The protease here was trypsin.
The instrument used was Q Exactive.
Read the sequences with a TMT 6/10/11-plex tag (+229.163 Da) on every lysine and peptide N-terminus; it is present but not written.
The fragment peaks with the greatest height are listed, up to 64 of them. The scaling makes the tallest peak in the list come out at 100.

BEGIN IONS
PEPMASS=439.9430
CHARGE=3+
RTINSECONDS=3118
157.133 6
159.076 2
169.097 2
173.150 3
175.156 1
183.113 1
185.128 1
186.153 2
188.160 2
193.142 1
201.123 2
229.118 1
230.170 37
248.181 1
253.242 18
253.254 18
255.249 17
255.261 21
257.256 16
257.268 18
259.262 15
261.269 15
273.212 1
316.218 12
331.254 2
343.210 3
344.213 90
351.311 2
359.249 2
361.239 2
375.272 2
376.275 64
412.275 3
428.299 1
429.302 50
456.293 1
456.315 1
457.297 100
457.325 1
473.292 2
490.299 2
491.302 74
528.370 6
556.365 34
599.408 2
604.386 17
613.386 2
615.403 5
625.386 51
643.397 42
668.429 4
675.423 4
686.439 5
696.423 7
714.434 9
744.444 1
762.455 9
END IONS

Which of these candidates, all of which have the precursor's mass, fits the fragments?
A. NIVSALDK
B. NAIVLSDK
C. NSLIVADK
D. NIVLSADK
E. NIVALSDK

It's A: NIVSALDK. The b and y ions that match come to 10 for A, 3 for B, 3 for C, 6 for D and 6 for E.

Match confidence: 99%
Peak labels: 376.275 -> y1; 491.302 -> y2; 604.386 -> y3; 675.423 -> y4; 762.455 -> y5; 344.213 -> b1; 457.297 -> b2; 556.365 -> b3; 643.397 -> b4; 714.434 -> b5; 359.249 -> y1-NH3; 473.292 -> y2-H2O; 744.444 -> y5-H2O; 625.386 -> b4-H2O; 696.423 -> b5-H2O; 316.218 -> a1; 429.302 -> a2; 528.370 -> a3; 615.403 -> a4; 686.439 -> a5; 157.133 -> int(AL-CO); 159.076 -> int(SA); 185.128 -> int(AL); 201.123 -> int(LD-CO); 229.118 -> int(LD); 230.170 -> intact tag